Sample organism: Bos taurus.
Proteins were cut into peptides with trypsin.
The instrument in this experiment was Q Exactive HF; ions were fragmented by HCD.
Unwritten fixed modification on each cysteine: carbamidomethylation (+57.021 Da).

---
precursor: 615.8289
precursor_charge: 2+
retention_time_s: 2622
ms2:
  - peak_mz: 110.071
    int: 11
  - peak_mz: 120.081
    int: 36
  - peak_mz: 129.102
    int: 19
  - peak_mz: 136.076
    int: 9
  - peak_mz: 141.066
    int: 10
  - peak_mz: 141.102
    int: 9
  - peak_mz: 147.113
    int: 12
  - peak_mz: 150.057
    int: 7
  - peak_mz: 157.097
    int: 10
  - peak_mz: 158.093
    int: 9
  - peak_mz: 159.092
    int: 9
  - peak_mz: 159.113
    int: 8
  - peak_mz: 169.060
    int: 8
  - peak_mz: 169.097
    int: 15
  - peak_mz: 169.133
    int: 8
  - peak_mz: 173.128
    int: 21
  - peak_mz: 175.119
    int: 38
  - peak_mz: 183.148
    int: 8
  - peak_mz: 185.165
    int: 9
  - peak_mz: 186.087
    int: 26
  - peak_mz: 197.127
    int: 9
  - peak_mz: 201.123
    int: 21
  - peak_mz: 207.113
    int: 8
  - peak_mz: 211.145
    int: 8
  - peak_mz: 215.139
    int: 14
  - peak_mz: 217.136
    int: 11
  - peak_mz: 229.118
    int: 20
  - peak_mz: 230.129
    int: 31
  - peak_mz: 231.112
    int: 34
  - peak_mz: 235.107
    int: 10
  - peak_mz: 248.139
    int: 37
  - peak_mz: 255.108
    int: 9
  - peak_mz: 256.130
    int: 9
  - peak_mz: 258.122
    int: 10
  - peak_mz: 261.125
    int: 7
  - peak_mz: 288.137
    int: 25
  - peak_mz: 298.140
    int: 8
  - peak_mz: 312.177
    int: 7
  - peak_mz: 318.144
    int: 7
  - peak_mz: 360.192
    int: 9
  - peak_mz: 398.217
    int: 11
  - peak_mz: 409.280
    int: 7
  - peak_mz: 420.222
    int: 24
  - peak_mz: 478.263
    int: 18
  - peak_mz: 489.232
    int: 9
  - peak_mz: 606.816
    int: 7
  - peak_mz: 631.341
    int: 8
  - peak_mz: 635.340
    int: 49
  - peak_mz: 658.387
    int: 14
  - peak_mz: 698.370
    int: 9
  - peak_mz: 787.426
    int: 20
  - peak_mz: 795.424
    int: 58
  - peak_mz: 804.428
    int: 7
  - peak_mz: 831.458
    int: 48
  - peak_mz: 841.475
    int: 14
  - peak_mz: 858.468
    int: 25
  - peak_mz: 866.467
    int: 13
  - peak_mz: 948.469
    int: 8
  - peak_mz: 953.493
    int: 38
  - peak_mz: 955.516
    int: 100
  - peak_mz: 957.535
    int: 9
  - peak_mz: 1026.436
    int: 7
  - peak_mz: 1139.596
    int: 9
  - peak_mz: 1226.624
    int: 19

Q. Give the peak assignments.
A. imm. F (120.081) | y1-NH3 (158.093) | y1 (175.119) | a2 (248.139) | b2-H2O (258.122) | internal PAE (298.140) | y8++ (478.263) | prec-H2O++ (606.816) | y5 (658.387) | y6 (787.426) | y7 (858.468) | y8 (955.516)

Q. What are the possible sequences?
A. QFPAEQLLER [0.99]
Probable co-eluting peptide: ANSFTVSSVSAPSWLHR (3+), giving b2 (186.087) | y2 (312.177) | y5 (698.370) | y6 (795.424) | y7 (866.467) | y8 (953.493) | y10 (1139.596) | y11 (1226.624)